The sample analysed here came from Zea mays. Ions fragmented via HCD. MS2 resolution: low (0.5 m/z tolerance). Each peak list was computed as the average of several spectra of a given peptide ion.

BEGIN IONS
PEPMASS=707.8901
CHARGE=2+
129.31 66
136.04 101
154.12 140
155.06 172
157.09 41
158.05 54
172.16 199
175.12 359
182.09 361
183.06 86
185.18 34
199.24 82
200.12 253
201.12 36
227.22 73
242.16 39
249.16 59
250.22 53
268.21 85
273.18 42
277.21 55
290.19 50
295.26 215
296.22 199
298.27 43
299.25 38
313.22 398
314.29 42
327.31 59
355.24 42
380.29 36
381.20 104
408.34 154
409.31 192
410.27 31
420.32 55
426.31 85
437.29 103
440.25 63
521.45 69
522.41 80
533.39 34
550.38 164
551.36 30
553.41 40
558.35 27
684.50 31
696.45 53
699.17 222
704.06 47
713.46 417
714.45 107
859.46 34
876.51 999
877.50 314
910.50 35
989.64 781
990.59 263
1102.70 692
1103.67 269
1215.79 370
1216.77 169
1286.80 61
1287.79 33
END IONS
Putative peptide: QAILLYYLFDR
Assignment confidence: 99%
Could also be: none
Molecular formula: C69H103N15O17; Theoretical neutral mass: 1413.7656 Da; Intensity explained: 81%; Bonds covered: 10 of 10
Ion assignments:
* 136.04 = imm Y
* 157.09 = y1-H2O
* 172.16 = a2
* 175.12 = y1
* 182.09 = b2-H2O
* 200.12 = b2
* 273.18 = y2-NH3
* 290.19 = y2
* 295.26 = b3-H2O
* 313.22 = b3
* 408.34 = b4-H2O
* 409.31 = b4-NH3
* 410.27 = b4-NH3 isotope
* 420.32 = y3-NH3
* 426.31 = b4
* 437.29 = y3
* 521.45 = b5-H2O
* 522.41 = b5-NH3
* 533.39 = y4-NH3
* 550.38 = y4
* 551.36 = y4 isotope
* 684.50 = b6-H2O
* 696.45 = y5-NH3
* 699.17 = p-H2O 2+
* 713.46 = y5
* 714.45 = y5 isotope
* 859.46 = y6-NH3
* 876.51 = y6
* 877.50 = y6 isotope
* 989.64 = y7
* 990.59 = y7 isotope
* 1102.70 = y8
* 1103.67 = y8 isotope
* 1215.79 = y9
* 1216.77 = y9 isotope
* 1286.80 = y10
* 1287.79 = y10 isotope